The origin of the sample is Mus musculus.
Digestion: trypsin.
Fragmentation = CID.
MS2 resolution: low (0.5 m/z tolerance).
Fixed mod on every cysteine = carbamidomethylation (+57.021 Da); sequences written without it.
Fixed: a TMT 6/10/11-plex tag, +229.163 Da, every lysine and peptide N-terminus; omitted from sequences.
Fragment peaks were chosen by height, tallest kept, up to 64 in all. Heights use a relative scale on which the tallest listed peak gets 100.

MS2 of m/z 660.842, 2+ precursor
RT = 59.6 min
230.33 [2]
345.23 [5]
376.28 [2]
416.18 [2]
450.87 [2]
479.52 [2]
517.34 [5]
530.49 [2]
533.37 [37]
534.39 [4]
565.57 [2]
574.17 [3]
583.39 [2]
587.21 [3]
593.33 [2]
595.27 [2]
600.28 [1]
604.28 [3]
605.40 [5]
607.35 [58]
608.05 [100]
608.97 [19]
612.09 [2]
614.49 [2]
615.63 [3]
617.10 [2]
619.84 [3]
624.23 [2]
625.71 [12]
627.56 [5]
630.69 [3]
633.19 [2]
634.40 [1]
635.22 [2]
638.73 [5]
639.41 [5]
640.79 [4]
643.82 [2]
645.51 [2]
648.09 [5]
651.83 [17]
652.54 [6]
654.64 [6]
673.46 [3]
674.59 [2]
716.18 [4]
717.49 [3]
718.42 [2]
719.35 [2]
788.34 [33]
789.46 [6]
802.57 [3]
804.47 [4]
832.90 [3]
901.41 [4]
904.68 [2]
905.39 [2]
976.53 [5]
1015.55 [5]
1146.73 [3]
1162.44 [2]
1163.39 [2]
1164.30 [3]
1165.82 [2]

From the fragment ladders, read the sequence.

The neutral mass is 1319.669 Da for the 2+ precursor at m/z 660.842.

y series, read from the C-terminus, beginning at water plus a proton (19.018):
y 533.37: +514.35 = a stretch of undetermined residues
y 804.47: +271.10 = perhaps D + R (order unknown)
y 905.39: +100.92 = T
y 976.53: +71.14 = A
MH+ - last y ion: 344.15 = D with the terminal +229.16

Here is the b series, read from the N-terminus and starting from a proton (1.007):
b1 345.23: +344.22 = D with the terminal +229.16
b2 416.18: +70.95 = A
b3 517.34: +101.16 = T
b 673.46: +156.12 = perhaps R, or G + V (order unknown)
b 788.34: +114.88 = D
b 901.41: +113.07 = L/I
b 1015.55: +114.14 = N
b 1146.73: +131.18 = M
The gap from the last b ion to the whole peptide (MH+, less water) is 155.94, which corresponds to R

So far the sequence reads DAT[156.12 Da]DLNMR, with masses in place of the unread parts. Any L could be I.

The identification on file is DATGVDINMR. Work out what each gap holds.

156.12 Da is GV, whose residues add up to 156.090.
Its calculated mass is 1319.671 Da, and the precursor gives 1319.669.

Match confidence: firm
Assigned peaks:
y4	533.37
y7	804.47
y8	905.39
y9	976.53
b1	345.23
b2	416.18
b3	517.34
b5	673.46
b6	788.34
b7	901.41
b8	1015.55
b9	1146.73
prec-H2O++	651.83
y4 isotope	534.39
b6 isotope	789.46